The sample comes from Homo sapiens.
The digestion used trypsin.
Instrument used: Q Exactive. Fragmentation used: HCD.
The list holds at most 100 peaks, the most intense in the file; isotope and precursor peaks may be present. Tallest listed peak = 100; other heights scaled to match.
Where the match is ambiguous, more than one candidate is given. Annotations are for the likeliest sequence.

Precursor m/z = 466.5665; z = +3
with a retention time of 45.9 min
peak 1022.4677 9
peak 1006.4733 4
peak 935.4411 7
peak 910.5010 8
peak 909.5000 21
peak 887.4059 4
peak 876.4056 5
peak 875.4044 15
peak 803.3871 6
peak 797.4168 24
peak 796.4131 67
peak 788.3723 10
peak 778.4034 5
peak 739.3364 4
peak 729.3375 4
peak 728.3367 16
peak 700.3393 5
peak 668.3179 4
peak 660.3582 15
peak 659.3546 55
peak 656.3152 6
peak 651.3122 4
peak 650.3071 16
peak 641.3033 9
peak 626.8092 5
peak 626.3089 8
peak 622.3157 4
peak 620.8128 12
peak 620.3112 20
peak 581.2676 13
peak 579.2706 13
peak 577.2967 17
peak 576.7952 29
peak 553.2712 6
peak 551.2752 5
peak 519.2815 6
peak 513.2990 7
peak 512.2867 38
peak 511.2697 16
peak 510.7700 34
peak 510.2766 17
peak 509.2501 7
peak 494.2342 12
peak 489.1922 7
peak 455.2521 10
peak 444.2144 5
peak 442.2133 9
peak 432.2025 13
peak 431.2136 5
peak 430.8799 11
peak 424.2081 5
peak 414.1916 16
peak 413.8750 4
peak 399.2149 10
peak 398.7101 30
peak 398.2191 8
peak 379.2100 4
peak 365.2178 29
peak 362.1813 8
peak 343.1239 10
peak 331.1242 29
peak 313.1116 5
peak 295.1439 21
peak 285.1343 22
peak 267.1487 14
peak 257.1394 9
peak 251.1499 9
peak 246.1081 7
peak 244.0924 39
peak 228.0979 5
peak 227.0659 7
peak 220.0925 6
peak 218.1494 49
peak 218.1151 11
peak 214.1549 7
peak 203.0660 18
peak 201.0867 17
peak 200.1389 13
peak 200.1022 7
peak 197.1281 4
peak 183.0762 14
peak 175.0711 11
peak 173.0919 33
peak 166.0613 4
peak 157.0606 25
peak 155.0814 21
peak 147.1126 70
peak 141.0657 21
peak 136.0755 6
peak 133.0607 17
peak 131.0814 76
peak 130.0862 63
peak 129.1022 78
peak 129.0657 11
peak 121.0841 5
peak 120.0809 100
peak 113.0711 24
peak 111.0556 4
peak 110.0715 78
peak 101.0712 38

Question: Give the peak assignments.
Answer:
mz,ion
147.1126,y1
218.1494,y2
365.2178,y3
512.2867,y4
659.3546,y5
796.4131,y6
398.7101,y6++
909.5000,y7
455.2521,y7++
519.2815,y8++
576.7952,y9++
620.3112,y10++
413.8750,y10+++
246.1081,b2
489.1922,b4
739.3364,b6
129.1022,y1-H2O
130.0862,y1-NH3
200.1389,y2-H2O
510.7700,y8-NH3++
228.0979,b2-H2O
343.1239,b3-H2O
131.0814,a1
218.1151,a2
175.0711,int SD-CO
203.0660,int SD
244.0924,int DQ
251.1499,int IH
257.1394,int HF-CO
267.1487,int FF-CO
285.1343,int HF
295.1439,int FF
313.1116,int SDQ-H2O
331.1242,int SDQ
379.2100,int QIH
398.2191,int IHF
432.2025,int HFF
442.2133,int FFF
494.2342,int DQIH
579.2706,int HFFF
101.0712,immonium Q
110.0715,immonium H
120.0809,immonium F
121.0841,immonium F M+1
399.2149,y6++ M+1
511.2697,y8-NH3++ M+1
577.2967,y9++ M+1
620.8128,y10++ M+1
660.3582,y5 M+1
797.4168,y6 M+1
910.5010,y7 M+1

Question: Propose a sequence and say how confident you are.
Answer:
1. [Carbamidomethyl]-TSDQIHFFFAK 0.90